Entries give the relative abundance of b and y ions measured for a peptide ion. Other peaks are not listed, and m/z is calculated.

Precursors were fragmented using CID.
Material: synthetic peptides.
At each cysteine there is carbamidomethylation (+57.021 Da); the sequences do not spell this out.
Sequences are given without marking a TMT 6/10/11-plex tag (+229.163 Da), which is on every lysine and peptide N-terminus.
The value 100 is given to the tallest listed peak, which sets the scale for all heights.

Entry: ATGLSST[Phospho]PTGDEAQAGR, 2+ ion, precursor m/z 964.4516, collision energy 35
301.207 2 b1
402.255 2 b2
431.236 1 y4
459.276 3 b3
502.273 7 y5
572.361 8 b4
631.316 24 y6
659.393 9 b5
746.343 7 y7
803.364 9 y8
904.412 1 y9
927.439 2 b7
1001.465 100 y10
1182.561 3 b10
1269.511 1 y12
1297.587 8 b11
1356.543 3 y13
1426.630 3 b12
1497.667 1 b13
1526.648 1 y15
1625.726 1 b14
1627.696 1 y16
1753.784 2 b16

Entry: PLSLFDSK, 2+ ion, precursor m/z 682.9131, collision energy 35
376.276 5 y1
440.307 13 b2
463.308 92 y2
527.339 20 b3
578.335 13 y3
640.423 17 b4
725.403 23 y4
787.492 11 b5
838.487 15 y5
902.518 100 b6
925.519 25 y6
989.551 4 b7
1038.603 5 y7

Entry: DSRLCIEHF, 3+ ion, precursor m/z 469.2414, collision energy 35
166.086 9 y1
273.140 4 y4^2
294.669 3 b3^2
303.145 8 y2
345.197 72 b1
431.226 6 b5^2
432.229 4 b2
487.768 8 b6^2
531.263 65 y8^2
545.272 3 y4
552.289 100 b7^2
620.819 90 b8^2
705.302 2 y5
818.387 1 y6
1103.572 2 b7

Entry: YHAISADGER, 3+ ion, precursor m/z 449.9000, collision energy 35
175.119 2 y1
265.650 89 b2^2
301.168 100 b3^2
357.710 16 b4^2
361.183 11 y3
374.185 1 y7^2
401.226 6 b5^2
409.704 1 y8^2
436.745 4 b6^2
476.210 5 y4
478.233 3 y9^2
494.258 9 b7^2
522.769 1 b8^2
530.292 9 b2
547.247 8 y5
587.291 5 b9^2
601.330 1 b3
634.279 40 y6
747.363 21 y7
818.400 19 y8

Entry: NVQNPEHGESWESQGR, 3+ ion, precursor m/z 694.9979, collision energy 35
232.140 2 y2
344.213 8 b1
360.199 2 y3
425.196 1 y7^2
443.282 11 b2
447.231 37 y4
524.772 66 b7^2
553.283 22 b8^2
571.340 27 b3
576.274 15 y5
586.758 100 y10^2
617.804 34 b9^2
651.279 7 y11^2
661.320 25 b10^2
685.383 59 b4
754.360 7 b11^2
756.827 5 y13^2
762.353 20 y6
782.436 2 b5
818.881 19 b12^2
849.385 41 y7
862.397 4 b13^2
870.390 5 y15^2
911.478 82 b6
926.427 6 b14^2
954.937 8 b15^2
978.428 22 y8
1035.449 92 y9
1048.537 3 b7
1172.508 29 y10
1301.551 2 y11
1398.603 3 y12